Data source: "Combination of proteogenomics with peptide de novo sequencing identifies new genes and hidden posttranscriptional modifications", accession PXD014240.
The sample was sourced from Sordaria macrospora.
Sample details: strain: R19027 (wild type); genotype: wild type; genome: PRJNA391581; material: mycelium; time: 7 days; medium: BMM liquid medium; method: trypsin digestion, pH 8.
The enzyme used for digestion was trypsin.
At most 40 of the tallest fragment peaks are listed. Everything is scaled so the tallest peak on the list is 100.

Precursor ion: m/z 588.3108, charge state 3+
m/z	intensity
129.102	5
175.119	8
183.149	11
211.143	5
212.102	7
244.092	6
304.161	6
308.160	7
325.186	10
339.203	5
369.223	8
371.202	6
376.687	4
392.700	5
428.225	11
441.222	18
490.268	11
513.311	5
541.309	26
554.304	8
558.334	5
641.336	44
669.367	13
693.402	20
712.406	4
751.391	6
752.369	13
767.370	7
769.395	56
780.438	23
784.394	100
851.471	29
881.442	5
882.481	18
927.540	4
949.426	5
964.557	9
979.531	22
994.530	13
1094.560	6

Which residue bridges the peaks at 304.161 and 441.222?
Peak-to-peak difference 137.061; matches histidine (H), residue mass 137.059.

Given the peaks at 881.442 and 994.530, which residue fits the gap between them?
With a residue mass of 113.084, leucine or isoleucine (L/I) matches the gap of 113.088.

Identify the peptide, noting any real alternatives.
RVDGLQDPLQSIHER
Probability: 0.99

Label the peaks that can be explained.
784.394 (b7) | 769.395 (y6) | 641.336 (y5) | 541.309 (b5) | 979.531 (y8) | 882.481 (y7) | 441.222 (y3) | 752.369 (y6-NH3) | 994.530 (b9) | 669.367 (b6) | 490.268 (y8++) | 183.149 (int PL-CO) | 428.225 (b4) | 175.119 (y1) | 554.304 (y4) | 767.370 (b7-NH3) | 371.202 (b3) | 1094.560 (y9) | 304.161 (y2) | 751.391 (y6-H2O) | 244.092 (int QD) | 211.143 (int PL) | 339.203 (int PLQ) | 881.442 (b8) | 513.311 (a5) | 392.700 (b7++) | 376.687 (y6-NH3++)